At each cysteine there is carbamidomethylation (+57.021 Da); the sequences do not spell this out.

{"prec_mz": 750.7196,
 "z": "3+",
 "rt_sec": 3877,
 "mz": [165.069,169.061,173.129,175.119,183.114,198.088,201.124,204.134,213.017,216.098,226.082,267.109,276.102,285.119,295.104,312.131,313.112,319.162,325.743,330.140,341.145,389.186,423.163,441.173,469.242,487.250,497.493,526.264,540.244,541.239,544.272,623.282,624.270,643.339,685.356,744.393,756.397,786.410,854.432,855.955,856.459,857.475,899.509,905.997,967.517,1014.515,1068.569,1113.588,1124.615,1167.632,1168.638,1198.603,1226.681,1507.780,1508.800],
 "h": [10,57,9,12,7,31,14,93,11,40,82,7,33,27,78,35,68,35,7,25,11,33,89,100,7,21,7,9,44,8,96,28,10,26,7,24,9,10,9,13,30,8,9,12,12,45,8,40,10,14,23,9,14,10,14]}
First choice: AN(-nh3)GSQVTVGVRPEDITVGPADGK 0.70 or other 0.30
Observed mass: 2249.137 Da
Peak annotations:
| m/z | ion |
|---|---|
| 169.061 | b2 |
| 173.129 | internal VT-28 |
| 183.114 | internal VT-18 |
| 198.088 | a3 |
| 201.124 | internal VT |
| 204.134 | y2 |
| 216.098 | internal SQ |
| 226.082 | b3 |
| 285.119 | a4 |
| 295.104 | b4-18 |
| 313.112 | b4 |
| 319.162 | y3 |
| 341.145 | internal GPAD |
| 423.163 | b5-18 |
| 441.173 | b5 |
| 469.242 | y5-18 |
| 487.250 | y5 |
| 526.264 | y6-18 |
| 540.244 | b6 |
| 544.272 | y6 |
| 623.282 | b7-18 |
| 624.270 | b7-17 |
| 643.339 | y7 |
| 744.393 | y8 |
| 855.955 | y17^2+ |
| 857.475 | y9 |
| 1198.603 | y12 |

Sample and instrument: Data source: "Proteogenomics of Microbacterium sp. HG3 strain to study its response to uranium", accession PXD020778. In terms of species, the sample is from Microbacterium sp. Conditions of this sample: strain: HG3. Proteins were digested with trypsin. Acquired on Q Exactive HF.